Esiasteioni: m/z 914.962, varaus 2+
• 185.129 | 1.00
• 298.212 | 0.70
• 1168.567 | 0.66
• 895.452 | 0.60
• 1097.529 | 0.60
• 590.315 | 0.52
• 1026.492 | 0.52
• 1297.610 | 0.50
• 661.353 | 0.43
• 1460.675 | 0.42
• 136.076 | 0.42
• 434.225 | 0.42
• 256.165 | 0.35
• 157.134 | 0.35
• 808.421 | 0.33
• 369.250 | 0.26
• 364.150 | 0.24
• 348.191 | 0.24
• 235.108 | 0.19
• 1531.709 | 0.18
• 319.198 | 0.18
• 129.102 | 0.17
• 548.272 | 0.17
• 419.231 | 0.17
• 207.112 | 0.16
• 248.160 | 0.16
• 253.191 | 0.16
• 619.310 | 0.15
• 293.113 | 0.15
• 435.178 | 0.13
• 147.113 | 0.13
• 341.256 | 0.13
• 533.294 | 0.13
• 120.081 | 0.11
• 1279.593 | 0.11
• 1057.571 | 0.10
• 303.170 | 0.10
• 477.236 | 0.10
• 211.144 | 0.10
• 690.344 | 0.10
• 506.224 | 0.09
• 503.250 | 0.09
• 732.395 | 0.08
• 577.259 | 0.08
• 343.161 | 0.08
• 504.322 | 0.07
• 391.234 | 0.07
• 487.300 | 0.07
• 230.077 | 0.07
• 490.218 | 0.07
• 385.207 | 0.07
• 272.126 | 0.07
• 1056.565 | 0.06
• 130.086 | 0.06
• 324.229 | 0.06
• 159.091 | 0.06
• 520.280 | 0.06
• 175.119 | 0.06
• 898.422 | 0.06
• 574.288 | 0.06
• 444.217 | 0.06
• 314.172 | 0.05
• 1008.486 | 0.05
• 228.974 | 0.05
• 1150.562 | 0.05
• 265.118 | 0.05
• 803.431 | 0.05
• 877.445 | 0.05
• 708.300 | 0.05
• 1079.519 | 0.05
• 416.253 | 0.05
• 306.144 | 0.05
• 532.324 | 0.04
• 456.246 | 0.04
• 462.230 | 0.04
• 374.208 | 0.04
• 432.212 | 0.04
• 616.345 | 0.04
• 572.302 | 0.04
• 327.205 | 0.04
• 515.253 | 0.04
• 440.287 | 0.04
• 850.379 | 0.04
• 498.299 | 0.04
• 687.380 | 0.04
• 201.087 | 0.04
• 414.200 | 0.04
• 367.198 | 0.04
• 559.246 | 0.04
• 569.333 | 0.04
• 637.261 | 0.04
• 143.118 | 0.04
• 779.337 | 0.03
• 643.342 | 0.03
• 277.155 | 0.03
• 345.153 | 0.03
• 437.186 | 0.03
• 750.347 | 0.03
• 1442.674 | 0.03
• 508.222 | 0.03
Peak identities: 147.113 y1 | 248.160 y2 | 319.198 y3 | 434.225 y4 | 533.294 y5 | 590.315 y6 | 808.421 y8 | 895.452 y9 | 1026.492 y10 | 1097.529 y11 | 1297.610 y13 | 1460.675 y14 | 1531.709 y15 | 185.129 b2 | 298.212 b3 | 369.250 b4 | 661.353 b6 | 732.395 b7 | 803.431 b8 | 1168.567 b11 | 129.102 y1-H2O | 130.086 y1-NH3 | 572.302 y6-H2O | 877.445 y9-H2O | 1008.486 y10-H2O | 1079.519 y11-H2O | 1279.593 y13-H2O | 1442.674 y14-H2O | 643.342 b6-H2O | 1150.562 b11-H2O | 157.134 a2 | 341.256 a4 | 201.087 internal EA | 207.112 internal AY-CO | 235.108 internal AY | 256.165 internal ALA | 265.118 internal YE-CO | 272.126 internal EAA | 293.113 internal YE | 306.144 internal SFA | 343.161 internal AGVD | 348.191 internal LAY | 364.150 internal AYE | 419.231 internal ALAY | 437.186 internal AMSF | 477.236 internal LAYE | 120.081 imm F | 136.076 imm Y
Putative peptide: LALAYEAAMSFAGVDATK
Reliability: near certain, 99%
PTMs: none
Elemental formula: C82H129N19O26S
Calculated mass: 1827.9077 Da
Matched intensity: 78%
Bonds covered: 16 of 17
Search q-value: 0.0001

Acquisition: Conditions of this sample: organism: Metallosphaera javensis; material: whole cells; treatment: none (host monoculture). Digest: trypsin. Tandem mass spectra were obtained on Orbitrap Exploris 480 by means of HCD fragmentation.